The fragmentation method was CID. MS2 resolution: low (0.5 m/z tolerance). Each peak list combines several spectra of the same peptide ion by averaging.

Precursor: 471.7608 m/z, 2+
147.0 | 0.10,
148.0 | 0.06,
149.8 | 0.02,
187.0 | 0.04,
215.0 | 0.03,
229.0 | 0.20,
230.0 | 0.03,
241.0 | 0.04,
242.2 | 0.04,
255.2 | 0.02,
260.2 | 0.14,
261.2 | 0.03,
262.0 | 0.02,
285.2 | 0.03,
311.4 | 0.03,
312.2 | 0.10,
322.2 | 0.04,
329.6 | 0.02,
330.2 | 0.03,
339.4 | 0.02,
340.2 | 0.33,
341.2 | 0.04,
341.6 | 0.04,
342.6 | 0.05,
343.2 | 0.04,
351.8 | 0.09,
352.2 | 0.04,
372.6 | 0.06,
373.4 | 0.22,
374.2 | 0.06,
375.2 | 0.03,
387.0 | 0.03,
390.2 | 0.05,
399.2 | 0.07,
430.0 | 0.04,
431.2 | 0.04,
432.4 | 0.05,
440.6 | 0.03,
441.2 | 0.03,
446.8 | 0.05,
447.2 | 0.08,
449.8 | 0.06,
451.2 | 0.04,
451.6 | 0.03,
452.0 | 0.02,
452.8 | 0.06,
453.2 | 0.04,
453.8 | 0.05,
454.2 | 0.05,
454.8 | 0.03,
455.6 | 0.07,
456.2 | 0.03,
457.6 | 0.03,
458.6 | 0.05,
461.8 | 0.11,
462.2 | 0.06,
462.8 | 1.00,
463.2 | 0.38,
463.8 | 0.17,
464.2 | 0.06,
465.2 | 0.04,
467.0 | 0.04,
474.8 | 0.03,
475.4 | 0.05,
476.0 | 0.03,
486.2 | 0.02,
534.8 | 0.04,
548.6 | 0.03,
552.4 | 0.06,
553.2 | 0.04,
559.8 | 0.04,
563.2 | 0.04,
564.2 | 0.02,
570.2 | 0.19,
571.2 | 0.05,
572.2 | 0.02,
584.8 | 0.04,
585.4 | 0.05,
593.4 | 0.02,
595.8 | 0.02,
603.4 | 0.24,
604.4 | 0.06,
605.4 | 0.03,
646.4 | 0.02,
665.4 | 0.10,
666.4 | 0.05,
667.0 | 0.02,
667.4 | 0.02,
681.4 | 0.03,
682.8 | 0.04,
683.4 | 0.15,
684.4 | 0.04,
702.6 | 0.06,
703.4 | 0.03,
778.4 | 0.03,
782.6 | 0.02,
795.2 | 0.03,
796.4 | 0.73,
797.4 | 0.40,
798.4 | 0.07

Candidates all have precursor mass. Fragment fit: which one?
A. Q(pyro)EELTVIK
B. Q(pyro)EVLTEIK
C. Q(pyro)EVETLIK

Final answer: C, Q(pyro)EVETLIK.

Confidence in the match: near certain
Peak annotations:
147.0	y1
260.2	y2
373.4	y3
603.4	y5
351.8	y6++
241.0	b2
340.2	b3
570.2	b5
683.4	b6
796.4	b7
585.4	y5-H2O
322.2	b3-H2O
451.2	b4-H2O
665.4	b6-H2O
778.4	b7-H2O
312.2	a3
462.8	p-H2O++
374.2	y3 isotope
571.2	b5 isotope
604.4	y5 isotope
797.4	b7 isotope